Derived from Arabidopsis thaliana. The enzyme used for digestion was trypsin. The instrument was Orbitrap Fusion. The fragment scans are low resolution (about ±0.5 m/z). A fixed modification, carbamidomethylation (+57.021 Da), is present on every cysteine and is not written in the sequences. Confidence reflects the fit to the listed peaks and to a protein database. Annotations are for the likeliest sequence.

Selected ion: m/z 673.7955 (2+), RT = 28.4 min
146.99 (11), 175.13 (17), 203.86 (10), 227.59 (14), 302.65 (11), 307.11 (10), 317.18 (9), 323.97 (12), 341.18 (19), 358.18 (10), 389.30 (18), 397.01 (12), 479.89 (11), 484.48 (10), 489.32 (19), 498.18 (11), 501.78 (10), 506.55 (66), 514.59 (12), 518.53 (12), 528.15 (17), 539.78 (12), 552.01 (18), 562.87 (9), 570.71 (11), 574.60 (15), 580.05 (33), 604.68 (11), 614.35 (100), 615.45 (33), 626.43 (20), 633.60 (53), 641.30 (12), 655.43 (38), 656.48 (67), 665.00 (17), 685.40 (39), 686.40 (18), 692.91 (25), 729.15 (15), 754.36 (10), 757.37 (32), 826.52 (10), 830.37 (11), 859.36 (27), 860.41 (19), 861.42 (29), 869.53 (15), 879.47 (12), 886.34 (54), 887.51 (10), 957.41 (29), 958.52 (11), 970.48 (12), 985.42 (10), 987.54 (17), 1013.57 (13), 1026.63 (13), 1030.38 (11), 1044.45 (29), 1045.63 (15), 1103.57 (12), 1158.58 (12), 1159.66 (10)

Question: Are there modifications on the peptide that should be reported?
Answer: The answer is no.

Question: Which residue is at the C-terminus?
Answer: Lysine [K].

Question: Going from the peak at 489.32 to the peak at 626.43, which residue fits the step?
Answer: With a residue mass of 137.06, histidine (H) matches the gap of 137.11.

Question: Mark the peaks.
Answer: 146.99 y1 +K, 317.18 y3 +LG, 489.32 y5 +GD, 626.43 y6 +H, 757.37 y7 +M, 886.34 y8 +E, 957.41 y9 +A, 1044.45 y10 +S, 1158.58 y11 +N, 580.05 y11++, 1030.38 b10, 830.37 a8, 665.00 precursor-H2O++, 887.51 y8 isotope, 958.52 y9 isotope, 1045.63 y10 isotope, 1159.66 y11 isotope

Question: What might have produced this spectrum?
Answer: GMNSAEMHGDLGK (0.99)

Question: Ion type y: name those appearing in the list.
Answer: y1, y3, y5, y6, y7, y8, y9, y10 and y11.